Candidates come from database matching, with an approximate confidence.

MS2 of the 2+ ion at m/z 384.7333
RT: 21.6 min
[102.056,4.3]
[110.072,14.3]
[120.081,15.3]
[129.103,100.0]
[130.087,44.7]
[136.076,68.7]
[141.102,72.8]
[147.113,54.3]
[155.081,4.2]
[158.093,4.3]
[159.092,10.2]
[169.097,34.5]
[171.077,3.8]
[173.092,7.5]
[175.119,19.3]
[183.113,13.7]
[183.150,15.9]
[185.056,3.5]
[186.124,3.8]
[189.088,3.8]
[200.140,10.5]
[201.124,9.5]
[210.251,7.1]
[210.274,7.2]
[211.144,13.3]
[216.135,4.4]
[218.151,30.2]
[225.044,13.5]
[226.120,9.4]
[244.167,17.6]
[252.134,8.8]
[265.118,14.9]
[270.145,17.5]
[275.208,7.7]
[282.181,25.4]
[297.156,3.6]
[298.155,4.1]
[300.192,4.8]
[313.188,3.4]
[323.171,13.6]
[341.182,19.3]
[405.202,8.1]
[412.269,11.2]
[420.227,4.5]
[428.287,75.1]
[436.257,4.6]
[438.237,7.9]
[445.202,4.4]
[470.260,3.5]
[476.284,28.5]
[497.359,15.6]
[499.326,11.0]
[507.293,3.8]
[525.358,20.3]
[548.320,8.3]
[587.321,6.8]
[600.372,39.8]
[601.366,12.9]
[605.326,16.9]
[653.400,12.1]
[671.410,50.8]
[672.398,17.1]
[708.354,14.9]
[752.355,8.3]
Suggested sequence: PATAPLAK, probability 0.99
Modifications: none | Molecular formula: C35H61N9O10 | Mass error: -2.7 ppm | Backbone bonds with an ion: 7 of 7 | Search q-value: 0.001 | Protein's organism: Clostridioides difficile | Precursor neutral mass: 767.452 Da | Stretches of unproven order: none
Fragment matches:
mz,ion
129.10,y1-H2O
130.09,y1-NH3
141.10,a2
147.11,y1
155.08,int(AT-H2O)
169.10,b2
173.09,int(AT)
183.15,int(PL-CO)
200.14,y2-H2O
201.12,y2-NH3
211.14,int(PL)
218.15,y2
252.13,b3-H2O
270.15,b3
282.18,int(APL)
313.19,a4
323.17,b4-H2O
341.18,b4
420.23,b5-H2O
428.29,y4
438.24,b5
499.33,y5
600.37,y6
653.40,y7-H2O
671.41,y7

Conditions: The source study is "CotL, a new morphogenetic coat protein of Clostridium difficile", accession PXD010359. Sample: Clostridioides difficile 630. Sample details: strain: 630; material: spores; extract: total spore proteins, urea 8 M. Protein digestion was performed with trypsin. Spectra were recorded on Q Exactive HF using HCD fragmentation.